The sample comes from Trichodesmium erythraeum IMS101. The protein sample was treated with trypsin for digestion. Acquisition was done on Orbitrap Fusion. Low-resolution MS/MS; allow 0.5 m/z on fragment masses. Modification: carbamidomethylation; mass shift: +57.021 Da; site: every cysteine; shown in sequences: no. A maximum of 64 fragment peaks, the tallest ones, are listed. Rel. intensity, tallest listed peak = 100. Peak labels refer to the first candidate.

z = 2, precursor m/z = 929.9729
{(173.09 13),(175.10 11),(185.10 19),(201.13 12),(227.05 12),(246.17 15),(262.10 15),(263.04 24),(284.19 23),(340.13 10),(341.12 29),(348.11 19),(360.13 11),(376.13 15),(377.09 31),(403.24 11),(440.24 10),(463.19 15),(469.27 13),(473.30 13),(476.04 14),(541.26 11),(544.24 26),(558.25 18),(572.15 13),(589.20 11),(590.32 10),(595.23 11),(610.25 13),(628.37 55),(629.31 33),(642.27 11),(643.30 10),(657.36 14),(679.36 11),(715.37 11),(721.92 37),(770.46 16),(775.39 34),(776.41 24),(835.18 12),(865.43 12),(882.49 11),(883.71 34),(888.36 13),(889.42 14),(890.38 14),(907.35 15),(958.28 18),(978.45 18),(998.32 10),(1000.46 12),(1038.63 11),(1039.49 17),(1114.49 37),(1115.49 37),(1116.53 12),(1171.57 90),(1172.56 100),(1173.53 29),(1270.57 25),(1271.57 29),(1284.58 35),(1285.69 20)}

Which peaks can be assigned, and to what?
  175.10 y1
  185.10 a2
  360.13 b3
  572.15 b5-NH3
  589.20 b5
  610.25 y5-H2O
  628.37 y5
  775.39 y6
  888.36 y7
  1000.46 y8-NH3
  1114.49 y9
  1171.57 y10
  1270.57 y11

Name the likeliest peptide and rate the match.
LVM[Oxidation]NDVGPEIFPENLR
Chance of being right: 0.99